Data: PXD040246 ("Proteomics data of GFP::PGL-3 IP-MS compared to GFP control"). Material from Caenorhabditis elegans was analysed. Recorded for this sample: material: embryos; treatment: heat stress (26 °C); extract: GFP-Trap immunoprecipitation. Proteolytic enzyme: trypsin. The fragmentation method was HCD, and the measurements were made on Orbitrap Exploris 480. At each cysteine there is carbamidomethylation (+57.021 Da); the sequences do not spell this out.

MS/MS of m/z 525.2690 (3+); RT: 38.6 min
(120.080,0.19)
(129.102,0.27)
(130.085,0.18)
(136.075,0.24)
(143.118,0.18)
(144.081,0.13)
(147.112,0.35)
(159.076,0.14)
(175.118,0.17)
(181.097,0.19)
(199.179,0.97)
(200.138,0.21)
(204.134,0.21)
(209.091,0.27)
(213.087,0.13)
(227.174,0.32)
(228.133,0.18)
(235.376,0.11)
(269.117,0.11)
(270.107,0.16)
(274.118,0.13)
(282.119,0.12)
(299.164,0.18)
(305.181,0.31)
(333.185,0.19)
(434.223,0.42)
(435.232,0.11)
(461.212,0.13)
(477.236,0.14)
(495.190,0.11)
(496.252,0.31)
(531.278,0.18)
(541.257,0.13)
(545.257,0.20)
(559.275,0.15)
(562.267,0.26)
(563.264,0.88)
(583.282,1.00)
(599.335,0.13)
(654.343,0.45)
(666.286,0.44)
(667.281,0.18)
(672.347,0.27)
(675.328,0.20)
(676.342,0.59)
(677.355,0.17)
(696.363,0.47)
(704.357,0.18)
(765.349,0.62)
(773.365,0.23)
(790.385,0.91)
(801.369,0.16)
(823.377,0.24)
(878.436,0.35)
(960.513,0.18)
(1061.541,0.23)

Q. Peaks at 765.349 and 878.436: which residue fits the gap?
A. The distance between the peaks is 113.087, which fits the residue mass of leucine or isoleucine (L/I), 113.084.

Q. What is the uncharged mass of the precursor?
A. M = (m/z − 1.00728) × 3 = 1572.785 Da.

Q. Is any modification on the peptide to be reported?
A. No.

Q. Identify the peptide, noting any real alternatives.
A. SGHPTADVLLSYASR
P(correct): 99%
Competing matches: none close

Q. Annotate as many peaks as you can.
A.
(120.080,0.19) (?)
(129.102,0.27) (?)
(130.085,0.18) (?)
(136.075,0.24) (Y immonium)
(143.118,0.18) (?)
(144.081,0.13) (?)
(147.112,0.35) (?)
(159.076,0.14) (?)
(175.118,0.17) (y1)
(181.097,0.19) (?)
(199.179,0.97) (?)
(200.138,0.21) (?)
(204.134,0.21) (?)
(209.091,0.27) (?)
(213.087,0.13) (?)
(227.174,0.32) (?)
(228.133,0.18) (?)
(235.376,0.11) (?)
(269.117,0.11) (?)
(270.107,0.16) (?)
(274.118,0.13) (?)
(282.119,0.12) (b3)
(299.164,0.18) (?)
(305.181,0.31) (?)
(333.185,0.19) (y3)
(434.223,0.42) (?)
(435.232,0.11) (?)
(461.212,0.13) (?)
(477.236,0.14) (?)
(495.190,0.11) (?)
(496.252,0.31) (y4)
(531.278,0.18) (?)
(541.257,0.13) (?)
(545.257,0.20) (?)
(559.275,0.15) (?)
(562.267,0.26) (?)
(563.264,0.88) (?)
(583.282,1.00) (y5)
(599.335,0.13) (?)
(654.343,0.45) (?)
(666.286,0.44) (b7)
(667.281,0.18) (?)
(672.347,0.27) (?)
(675.328,0.20) (?)
(676.342,0.59) (?)
(677.355,0.17) (?)
(696.363,0.47) (y6)
(704.357,0.18) (?)
(765.349,0.62) (b8)
(773.365,0.23) (?)
(790.385,0.91) (?)
(801.369,0.16) (?)
(823.377,0.24) (?)
(878.436,0.35) (b9)
(960.513,0.18) (?)
(1061.541,0.23) (?)

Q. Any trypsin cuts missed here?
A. Zero missed sites.

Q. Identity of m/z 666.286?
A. Identity of m/z 666.286: b7 - the first 7 residues (SGHPTAD), charge 1+.

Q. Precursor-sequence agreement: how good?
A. We calculate m/z 525.2705, so the error is -2.8 ppm.

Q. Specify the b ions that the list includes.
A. b3, b7, b8 and b9.